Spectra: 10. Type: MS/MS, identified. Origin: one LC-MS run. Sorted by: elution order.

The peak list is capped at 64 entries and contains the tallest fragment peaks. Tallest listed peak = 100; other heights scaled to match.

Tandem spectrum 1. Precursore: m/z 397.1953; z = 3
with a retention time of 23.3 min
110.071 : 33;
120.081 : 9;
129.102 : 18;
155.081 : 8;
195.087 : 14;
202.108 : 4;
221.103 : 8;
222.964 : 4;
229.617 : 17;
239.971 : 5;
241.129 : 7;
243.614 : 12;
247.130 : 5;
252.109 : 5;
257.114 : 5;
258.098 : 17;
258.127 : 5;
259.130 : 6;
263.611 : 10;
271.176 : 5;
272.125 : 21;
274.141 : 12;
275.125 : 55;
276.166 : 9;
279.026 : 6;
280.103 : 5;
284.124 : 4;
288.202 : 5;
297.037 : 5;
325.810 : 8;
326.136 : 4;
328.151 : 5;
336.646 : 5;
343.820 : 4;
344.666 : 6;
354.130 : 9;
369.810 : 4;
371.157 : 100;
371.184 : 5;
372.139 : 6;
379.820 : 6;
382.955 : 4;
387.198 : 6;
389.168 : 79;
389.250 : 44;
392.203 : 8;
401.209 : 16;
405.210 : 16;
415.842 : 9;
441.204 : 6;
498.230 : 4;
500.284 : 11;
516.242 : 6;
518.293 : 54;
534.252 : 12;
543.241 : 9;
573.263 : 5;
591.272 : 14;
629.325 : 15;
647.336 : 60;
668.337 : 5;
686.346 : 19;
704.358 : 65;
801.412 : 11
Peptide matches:
- HHNPGEETRL | 0.99
Labelled peaks: y2 = 288.202; y3 = 389.250; y4 = 518.293; y5 = 647.336; y6 = 704.358; y7 = 801.412; y7++ = 401.209; b2 = 275.125; b3 = 389.168; b3++ = 195.087; b4++ = 243.614; b5 = 543.241; b5++ = 272.125; b6++ = 336.646; y2-NH3 = 271.176; y4-H2O = 500.284; y5-H2O = 629.325; y6-H2O = 686.346; y7-H2O++ = 392.203; b2-H2O = 257.114; b3-H2O = 371.157; b3-NH3 = 372.139; b5-NH3++ = 263.611; a2 = 247.130; internal PG = 155.081; internal HN = 252.109; internal PGE = 284.124; internal ETR = 387.198; internal EETR = 516.242; immonium H = 110.071

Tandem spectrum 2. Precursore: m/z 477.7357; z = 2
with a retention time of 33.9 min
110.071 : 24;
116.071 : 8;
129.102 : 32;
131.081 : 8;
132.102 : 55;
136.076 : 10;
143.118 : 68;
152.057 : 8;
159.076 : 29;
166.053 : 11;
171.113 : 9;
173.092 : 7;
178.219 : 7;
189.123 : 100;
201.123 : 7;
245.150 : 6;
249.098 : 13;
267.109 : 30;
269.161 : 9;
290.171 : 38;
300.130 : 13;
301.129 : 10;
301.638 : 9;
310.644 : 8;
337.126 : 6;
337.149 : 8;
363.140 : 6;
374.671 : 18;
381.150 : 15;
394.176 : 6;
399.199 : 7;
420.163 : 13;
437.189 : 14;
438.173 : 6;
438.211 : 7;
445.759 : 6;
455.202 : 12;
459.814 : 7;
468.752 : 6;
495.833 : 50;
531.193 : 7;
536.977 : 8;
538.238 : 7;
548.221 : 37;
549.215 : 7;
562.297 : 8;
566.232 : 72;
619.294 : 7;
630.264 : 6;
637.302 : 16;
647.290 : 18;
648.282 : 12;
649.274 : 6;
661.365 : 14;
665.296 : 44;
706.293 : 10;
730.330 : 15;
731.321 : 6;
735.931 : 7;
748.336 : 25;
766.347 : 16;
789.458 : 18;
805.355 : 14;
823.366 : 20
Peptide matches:
- EHNGQVTGI | 0.99
Labelled peaks: y1 = 132.102; y2 = 189.123; y3 = 290.171; b2 = 267.109; b3 = 381.150; b4 = 438.173; b5 = 566.232; b6 = 665.296; b7 = 766.347; b8 = 823.366; y2-H2O = 171.113; b2-H2O = 249.098; b3-H2O = 363.140; b4-H2O = 420.163; b5-H2O = 548.221; b6-H2O = 647.290; b7-H2O = 748.336; b7-H2O++ = 374.671; b8-H2O = 805.355; a5 = 538.238; a6 = 637.302; internal TG-CO = 131.081; internal TG = 159.076; internal VT = 201.123; internal NGQ = 300.130; internal NGQV = 399.199; internal HNGQ = 437.189; immonium H = 110.071

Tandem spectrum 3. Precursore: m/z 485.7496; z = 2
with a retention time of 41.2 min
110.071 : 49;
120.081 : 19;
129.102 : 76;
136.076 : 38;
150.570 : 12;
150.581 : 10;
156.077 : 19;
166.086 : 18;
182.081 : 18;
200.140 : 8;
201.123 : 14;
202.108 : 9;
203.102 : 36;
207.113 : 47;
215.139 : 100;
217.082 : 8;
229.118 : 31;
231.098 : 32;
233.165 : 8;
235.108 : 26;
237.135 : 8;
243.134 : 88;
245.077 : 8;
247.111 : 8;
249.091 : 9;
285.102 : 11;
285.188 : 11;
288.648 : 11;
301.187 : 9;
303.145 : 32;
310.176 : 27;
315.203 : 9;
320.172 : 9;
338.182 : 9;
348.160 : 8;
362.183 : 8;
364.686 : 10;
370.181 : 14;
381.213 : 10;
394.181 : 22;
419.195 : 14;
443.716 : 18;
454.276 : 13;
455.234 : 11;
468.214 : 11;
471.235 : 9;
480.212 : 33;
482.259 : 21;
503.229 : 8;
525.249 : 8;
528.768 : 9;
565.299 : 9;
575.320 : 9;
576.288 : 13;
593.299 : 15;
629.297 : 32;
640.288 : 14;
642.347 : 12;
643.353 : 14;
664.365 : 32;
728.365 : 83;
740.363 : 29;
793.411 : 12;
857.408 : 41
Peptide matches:
- LEVM[Oxidation]TAKY | 0.99
Labelled peaks: y1 = 182.081; y2 = 310.176; y3 = 381.213; y4 = 482.259; y5 = 629.297; y6 = 728.365; y6++ = 364.686; y7 = 857.408; b2 = 243.134; y5-CH4SO = 565.299; y6-CH4SO = 664.365; y7-CH4SO = 793.411; a2 = 215.139; internal TAK = 301.187; internal VM[Oxidation]T = 348.160; internal VM[Oxidation]TA = 419.195; immonium Y = 136.076

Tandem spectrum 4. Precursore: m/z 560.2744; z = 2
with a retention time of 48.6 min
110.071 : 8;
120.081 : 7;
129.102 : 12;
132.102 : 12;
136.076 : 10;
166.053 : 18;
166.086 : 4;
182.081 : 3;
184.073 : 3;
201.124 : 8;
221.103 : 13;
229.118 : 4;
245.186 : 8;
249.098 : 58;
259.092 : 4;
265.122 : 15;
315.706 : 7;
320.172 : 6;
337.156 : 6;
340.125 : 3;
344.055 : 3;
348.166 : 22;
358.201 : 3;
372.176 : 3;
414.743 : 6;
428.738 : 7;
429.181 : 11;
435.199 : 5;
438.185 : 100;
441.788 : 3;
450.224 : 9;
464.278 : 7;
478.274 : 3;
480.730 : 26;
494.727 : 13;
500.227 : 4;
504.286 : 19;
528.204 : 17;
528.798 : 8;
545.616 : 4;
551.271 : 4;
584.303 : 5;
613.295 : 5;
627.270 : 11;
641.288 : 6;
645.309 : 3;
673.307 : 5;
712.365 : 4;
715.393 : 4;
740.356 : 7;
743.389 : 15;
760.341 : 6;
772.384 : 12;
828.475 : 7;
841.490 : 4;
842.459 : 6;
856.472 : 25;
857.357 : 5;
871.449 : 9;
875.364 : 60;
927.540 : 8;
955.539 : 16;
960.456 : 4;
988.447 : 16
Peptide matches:
- [Gln->pyro-Glu]-QHVSTHSDIL | 0.99
Labelled peaks: y1 = 132.102; y2 = 245.186; y5 = 584.303; y7 = 772.384; y8 = 871.449; b2 = 249.098; b3 = 348.166; b4 = 435.199; b6 = 673.307; b6++ = 337.156; b7 = 760.341; b8 = 875.364; b8++ = 438.185; b9 = 988.447; b9++ = 494.727; b8-H2O = 857.357; b8-H2O++ = 429.181; a2 = 221.103; a3 = 320.172; a6 = 645.309; a9 = 960.456; prec-H2O++ = 551.271; internal DI-CO = 201.124; internal DI = 229.118; internal HSD = 340.125; immonium H = 110.071

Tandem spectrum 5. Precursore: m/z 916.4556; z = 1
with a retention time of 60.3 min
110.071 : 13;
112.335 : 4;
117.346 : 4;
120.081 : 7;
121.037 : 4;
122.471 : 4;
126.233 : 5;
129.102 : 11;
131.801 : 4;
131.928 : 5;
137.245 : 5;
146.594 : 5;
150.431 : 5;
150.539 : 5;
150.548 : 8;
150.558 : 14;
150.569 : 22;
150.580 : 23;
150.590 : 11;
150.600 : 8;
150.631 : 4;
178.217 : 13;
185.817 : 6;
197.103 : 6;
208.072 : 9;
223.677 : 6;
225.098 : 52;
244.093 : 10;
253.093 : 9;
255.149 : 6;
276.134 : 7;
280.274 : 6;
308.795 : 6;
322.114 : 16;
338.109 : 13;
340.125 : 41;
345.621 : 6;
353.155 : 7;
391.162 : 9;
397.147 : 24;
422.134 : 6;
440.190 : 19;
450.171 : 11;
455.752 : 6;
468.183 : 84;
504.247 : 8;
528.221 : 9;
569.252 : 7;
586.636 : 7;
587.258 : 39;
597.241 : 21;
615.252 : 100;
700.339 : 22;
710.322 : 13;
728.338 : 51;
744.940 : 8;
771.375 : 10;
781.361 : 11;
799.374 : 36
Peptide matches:
- SHDGAFLAV | 0.99
Labelled peaks: b2 = 225.098; b3 = 340.125; b4 = 397.147; b5 = 468.183; b6 = 615.252; b7 = 728.338; b8 = 799.374; b5-H2O = 450.171; b6-H2O = 597.241; b7-H2O = 710.322; b8-H2O = 781.361; a2 = 197.103; a5 = 440.190; a6 = 587.258; a7 = 700.339; a8 = 771.375; internal DGA = 244.093; internal HD = 253.093; internal GAF = 276.134; internal DGAF = 391.162; immonium H = 110.071; immonium F = 120.081

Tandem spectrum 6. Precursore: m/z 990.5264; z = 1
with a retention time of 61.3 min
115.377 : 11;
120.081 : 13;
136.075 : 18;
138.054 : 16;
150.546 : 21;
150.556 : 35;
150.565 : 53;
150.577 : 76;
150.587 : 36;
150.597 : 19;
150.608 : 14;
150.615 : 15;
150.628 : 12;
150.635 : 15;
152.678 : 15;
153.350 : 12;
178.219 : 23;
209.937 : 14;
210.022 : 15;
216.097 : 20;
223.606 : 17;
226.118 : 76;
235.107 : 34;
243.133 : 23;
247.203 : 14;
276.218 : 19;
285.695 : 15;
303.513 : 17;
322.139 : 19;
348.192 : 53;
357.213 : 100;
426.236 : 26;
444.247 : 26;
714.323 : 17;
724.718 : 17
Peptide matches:
- AYLAQSPQL | 0.95
Labelled peaks: y3 = 357.213; y4 = 444.247; b2 = 235.107; b3 = 348.192; y4-H2O = 426.236; immonium Y = 136.075

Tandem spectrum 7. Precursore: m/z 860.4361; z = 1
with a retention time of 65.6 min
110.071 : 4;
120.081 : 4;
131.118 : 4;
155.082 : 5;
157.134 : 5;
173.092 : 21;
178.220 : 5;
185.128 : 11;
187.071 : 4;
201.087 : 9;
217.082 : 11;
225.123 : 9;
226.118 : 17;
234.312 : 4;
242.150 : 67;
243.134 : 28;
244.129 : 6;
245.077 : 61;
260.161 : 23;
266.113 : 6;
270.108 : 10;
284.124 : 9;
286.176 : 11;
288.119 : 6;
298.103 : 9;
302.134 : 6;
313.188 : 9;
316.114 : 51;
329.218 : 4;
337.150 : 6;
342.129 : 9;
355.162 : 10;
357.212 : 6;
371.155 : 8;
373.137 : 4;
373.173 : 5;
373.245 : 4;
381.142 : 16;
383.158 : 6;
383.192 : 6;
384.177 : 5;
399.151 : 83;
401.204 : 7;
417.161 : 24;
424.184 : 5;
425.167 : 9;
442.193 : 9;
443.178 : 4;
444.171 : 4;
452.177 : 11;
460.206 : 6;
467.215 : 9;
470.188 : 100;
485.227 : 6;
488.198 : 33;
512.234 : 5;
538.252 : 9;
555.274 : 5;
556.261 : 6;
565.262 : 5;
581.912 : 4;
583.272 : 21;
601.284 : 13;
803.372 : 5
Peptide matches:
- DEATALQL | 0.99
Labelled peaks: y2 = 260.161; y3 = 373.245; b2 = 245.077; b3 = 316.114; b4 = 417.161; b5 = 488.198; b6 = 601.284; y2-H2O = 242.150; b4-H2O = 399.151; b5-H2O = 470.188; b6-H2O = 583.272; a2 = 217.082; a3 = 288.119; a5 = 460.206; internal AT-H2O = 155.082; internal AL-CO = 157.134; internal AT = 173.092; internal AL = 185.128; internal EA = 201.087; internal ATA-H2O = 226.118; internal ATA = 244.129; internal EAT-H2O = 284.124; internal TAL = 286.176; internal EAT = 302.134; internal ALQ = 313.188; internal ATAL = 357.212; internal EATA = 373.173

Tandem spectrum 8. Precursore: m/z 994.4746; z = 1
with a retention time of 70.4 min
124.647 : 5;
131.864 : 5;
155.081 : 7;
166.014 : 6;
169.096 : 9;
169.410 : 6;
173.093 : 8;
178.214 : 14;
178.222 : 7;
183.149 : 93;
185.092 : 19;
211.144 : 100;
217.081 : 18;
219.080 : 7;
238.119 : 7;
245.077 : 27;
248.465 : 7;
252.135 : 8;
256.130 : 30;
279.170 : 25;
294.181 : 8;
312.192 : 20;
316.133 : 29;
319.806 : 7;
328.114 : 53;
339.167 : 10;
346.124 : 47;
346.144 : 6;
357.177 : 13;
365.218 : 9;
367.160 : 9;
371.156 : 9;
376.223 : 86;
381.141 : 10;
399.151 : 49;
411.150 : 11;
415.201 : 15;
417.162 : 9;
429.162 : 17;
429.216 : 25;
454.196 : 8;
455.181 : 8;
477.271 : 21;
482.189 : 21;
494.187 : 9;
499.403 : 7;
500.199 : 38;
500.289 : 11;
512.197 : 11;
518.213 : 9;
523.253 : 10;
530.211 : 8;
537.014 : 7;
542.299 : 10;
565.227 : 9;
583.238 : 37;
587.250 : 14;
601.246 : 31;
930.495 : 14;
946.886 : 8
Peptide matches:
- DETATTPIF | 0.99
Labelled peaks: y2 = 279.170; y3 = 376.223; y4 = 477.271; b2 = 245.077; b3 = 346.124; b4 = 417.162; b5 = 518.213; b4-H2O = 399.151; b5-H2O = 500.199; b6-H2O = 601.246; a2 = 217.081; internal TPI-H2O = 294.181; internal TPI = 312.192

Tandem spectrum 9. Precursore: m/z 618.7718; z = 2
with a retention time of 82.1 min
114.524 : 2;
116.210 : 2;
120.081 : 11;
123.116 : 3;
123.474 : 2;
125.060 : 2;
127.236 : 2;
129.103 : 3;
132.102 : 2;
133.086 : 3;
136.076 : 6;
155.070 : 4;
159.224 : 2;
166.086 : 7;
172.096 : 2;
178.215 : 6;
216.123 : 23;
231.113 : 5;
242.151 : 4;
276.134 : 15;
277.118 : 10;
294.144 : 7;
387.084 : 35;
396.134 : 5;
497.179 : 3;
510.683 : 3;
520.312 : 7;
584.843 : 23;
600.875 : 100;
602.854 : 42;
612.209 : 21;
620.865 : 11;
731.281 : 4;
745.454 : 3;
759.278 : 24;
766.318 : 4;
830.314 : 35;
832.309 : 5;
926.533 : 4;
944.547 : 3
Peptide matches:
- [Gln->pyro-Glu]-QHM[Oxidation]TDFAIQF | 0.99
Labelled peaks: y1 = 166.086; y2 = 294.144; b3 = 396.134; b4 = 497.179; b5 = 612.209; b6 = 759.278; b7 = 830.314; y2-H2O = 276.134; y2-NH3 = 277.118; b7-CH4SO = 766.318; a6 = 731.281; immonium F = 120.081

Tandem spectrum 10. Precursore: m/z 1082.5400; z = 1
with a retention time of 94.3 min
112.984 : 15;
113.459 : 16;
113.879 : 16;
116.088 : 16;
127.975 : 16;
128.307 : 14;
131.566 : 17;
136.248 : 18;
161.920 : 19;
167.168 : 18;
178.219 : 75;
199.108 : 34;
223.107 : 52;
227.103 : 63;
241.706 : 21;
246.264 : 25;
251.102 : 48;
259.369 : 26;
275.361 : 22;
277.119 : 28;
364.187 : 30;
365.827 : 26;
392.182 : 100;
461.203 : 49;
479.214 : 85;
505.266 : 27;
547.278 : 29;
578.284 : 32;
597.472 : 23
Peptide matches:
- SYIDVLPEF | 0.99
Labelled peaks: y3 = 392.182; y4 = 505.266; b2 = 251.102; b3 = 364.187; b4 = 479.214; b5 = 578.284; y2-H2O = 277.119; b4-H2O = 461.203; a2 = 223.107; internal PE-CO = 199.108; internal PE = 227.103

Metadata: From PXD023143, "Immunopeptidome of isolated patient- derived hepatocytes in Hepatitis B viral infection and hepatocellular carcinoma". The sample was taken from Homo sapiens. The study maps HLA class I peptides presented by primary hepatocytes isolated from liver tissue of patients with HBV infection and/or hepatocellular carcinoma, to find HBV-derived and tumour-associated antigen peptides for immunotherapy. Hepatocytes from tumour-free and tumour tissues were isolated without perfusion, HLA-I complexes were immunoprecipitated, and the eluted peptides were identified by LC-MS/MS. Recorded for this sample: extract: HLA-I bound peptides (immunoprecipitation). The samples were not digested with a protease. These are HCD spectra acquired on Orbitrap Fusion Lumos.